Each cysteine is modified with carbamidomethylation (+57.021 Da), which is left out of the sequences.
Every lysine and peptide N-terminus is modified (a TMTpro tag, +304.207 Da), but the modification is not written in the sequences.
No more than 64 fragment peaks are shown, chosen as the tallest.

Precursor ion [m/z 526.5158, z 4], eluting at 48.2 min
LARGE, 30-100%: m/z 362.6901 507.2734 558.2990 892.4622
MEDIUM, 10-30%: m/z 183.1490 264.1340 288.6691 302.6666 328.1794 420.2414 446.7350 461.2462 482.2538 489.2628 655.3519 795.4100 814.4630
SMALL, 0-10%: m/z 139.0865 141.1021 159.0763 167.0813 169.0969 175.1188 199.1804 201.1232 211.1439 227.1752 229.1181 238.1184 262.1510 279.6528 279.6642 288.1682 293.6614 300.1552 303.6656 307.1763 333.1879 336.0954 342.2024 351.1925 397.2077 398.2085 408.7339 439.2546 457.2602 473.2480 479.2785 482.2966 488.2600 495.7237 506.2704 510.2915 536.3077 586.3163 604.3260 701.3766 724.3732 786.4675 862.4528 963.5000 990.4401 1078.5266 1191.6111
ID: DSPPLLDAPAS[+79.9663]PPQASR (confidence 99%)
Precursor error: -1.4 ppm
Cleavages seen: 12 of 16
Measured neutral mass: 2102.034 Da
Order not fixed by the main ion series: L6-A8, P9-S11
Fragment matches: 141.10 = AP-CO internal, 159.08 = AS internal, 169.10 = AP internal, 175.12 = y1, 183.15 = PL-CO internal, 199.18 = LL-CO internal, 201.12 = LD-CO internal, 211.14 = PL internal, 227.18 = LL internal, 229.12 = LD internal, 262.15 = y2, 279.65 = y5^2, 300.16 = LDA internal, 328.18 = y6^2, 333.19 = y3, 336.10 = PAS[+79.9663] internal, 342.20 = LLD internal, 362.69 = y7-H3PO4^2, 397.21 = LDAP internal, 398.21 = y8-H3PO4^2, 420.24 = b1, 439.25 = PLLD internal, 446.74 = y9-H3PO4^2, 461.25 = y4, 479.28 = a2, 482.25 = y10-H3PO4^2, 489.26 = b2-H2O, 495.72 = y9^2, 507.27 = b2, 510.29 = PLLDA internal, 536.31 = PPLLD internal, 558.30 = y5, 586.32 = b3-H2O, 604.33 = b3, 655.35 = y6, 701.38 = b4, 724.37 = y7-H3PO4, 786.47 = a5, 795.41 = y8-H3PO4, 814.46 = b5, 892.46 = y9-H3PO4, 963.50 = y10-H3PO4, 990.44 = y9, 1078.53 = y11-H3PO4, 1191.61 = y12-H3PO4

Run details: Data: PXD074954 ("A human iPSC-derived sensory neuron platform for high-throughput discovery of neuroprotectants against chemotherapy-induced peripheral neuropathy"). The analysed material came from Homo sapiens. The sample: run type: fraction series; extract: Fe-NTA phosphopeptide enrichment; fraction: 21. Digestion of the proteins employed trypsin. Fragmentation by HCD; spectra measured on Orbitrap Ascend.